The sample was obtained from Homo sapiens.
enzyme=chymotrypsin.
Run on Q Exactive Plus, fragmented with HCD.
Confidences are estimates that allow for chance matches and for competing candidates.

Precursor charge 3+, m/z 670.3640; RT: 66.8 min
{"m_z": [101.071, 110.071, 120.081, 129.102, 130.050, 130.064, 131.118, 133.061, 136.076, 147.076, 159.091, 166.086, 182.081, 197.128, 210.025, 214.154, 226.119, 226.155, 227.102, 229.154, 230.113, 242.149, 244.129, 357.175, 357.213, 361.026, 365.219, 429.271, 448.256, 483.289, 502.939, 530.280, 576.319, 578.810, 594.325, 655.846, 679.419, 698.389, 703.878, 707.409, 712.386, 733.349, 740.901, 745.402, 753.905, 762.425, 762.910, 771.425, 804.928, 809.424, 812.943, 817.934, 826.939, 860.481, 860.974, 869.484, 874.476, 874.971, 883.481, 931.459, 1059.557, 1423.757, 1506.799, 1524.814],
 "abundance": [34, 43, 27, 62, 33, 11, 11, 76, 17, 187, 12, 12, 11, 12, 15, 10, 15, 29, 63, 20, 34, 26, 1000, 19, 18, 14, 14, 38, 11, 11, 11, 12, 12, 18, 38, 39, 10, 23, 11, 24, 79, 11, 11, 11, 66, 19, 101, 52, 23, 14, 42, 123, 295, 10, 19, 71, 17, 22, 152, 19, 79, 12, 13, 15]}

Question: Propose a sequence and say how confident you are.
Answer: KPTYQDRVAPPGLTQIPQ
Reliability: 0.99

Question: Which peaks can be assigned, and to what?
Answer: 101.07 = imm. Q, 130.05 = y1-17, 136.08 = imm. Y, 147.08 = y1, 214.15 = internal-QI-28, 226.12 = y2-18, 226.16 = b2, 227.10 = y2-17, 230.11 = internal-TQ, 242.15 = internal-QI, 244.13 = y2, 357.21 = y3, 365.22 = internal-VAPP, 530.28 = b9^2+, 578.81 = b10^2+, 594.33 = internal-PPGLTQ, 655.85 = b12^2+, 703.88 = b13-17^2+, 712.39 = b13^2+, 733.35 = b6, 753.91 = b14-18^2+, 762.91 = b14^2+, 817.93 = b15-18^2+, 826.94 = b15^2+, 874.48 = b16-18^2+, 874.97 = b16-17^2+, 883.48 = b16^2+, 1059.56 = b9, 1423.76 = b13, 1506.80 = b14-18, 1524.81 = b14

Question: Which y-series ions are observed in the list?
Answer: y1, y2 and y3.

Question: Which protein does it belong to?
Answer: Sodium/potassium-transporting ATPase subunit beta-1 (ATP1B1, P05026), residues 65 to 82.